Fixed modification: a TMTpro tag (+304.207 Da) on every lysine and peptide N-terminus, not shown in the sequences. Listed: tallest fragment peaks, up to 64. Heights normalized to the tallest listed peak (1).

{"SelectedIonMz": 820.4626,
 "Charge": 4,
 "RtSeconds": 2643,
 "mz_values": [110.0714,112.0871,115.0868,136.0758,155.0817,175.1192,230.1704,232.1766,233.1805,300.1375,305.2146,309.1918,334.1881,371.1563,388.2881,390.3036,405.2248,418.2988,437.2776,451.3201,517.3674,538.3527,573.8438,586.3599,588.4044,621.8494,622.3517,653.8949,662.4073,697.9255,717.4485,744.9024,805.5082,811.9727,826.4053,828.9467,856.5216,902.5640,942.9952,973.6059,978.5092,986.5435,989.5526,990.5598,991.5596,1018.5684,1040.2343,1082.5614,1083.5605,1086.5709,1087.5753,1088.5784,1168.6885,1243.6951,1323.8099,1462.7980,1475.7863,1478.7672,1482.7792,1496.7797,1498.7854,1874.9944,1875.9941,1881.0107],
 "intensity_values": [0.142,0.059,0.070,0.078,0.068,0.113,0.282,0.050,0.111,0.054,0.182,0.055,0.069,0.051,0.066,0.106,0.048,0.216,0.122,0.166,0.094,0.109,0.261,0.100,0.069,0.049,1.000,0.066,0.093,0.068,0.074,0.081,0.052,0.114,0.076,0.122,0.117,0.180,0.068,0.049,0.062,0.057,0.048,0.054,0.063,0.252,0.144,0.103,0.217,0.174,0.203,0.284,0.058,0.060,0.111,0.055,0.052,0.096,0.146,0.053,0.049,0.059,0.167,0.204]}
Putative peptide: IVAERPGTN(+0.98)STGPAPMAPPRAPGPLSK - 0.98
Modifications: deamidation on N9
Calculated monoisotopic mass: 3277.8102 Da
Bonds covered: 15 of 26
Protein's organism: Homo sapiens
Residues the ladder does not order: P6-N9, S10-G12, P13-A14, P15-M16, P18-R20, G23-L25
Ion assignments: 451.3201: y1; 538.3527: y2; 805.5082: y5; 902.5640: y6; 973.6059: y7; 1323.8099: y10; 662.4073: y10 2+; 697.9255: y11 2+; 811.9727: y13 2+; 1018.5684: y18 2+; 418.2988: b1; 517.3674: b2; 588.4044: b3; 717.4485: b4; 437.2776: b5 2+; 1243.6951: b9; 622.3517: b9 2+; 744.9024: b12 2+; 828.9467: b14 2+; 942.9952: b16 2+; 978.5092: b17 2+; 653.8949: y10-NH3 2+; 856.5216: b5-NH3; 390.3036: a1; 155.0817: PG internal; 300.1375: APM internal; 371.1563: PGTN(+0.98) internal; 112.0871: R-NH3 immonium; 305.2146: whole tag

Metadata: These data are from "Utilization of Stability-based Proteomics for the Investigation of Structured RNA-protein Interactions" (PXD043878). Sample species: Homo sapiens. Sample conditions: strain: LNCaP; material: nuclear lysate. The protease used was trypsin. Spectra from Orbitrap Exploris 480, fragmentation method HCD.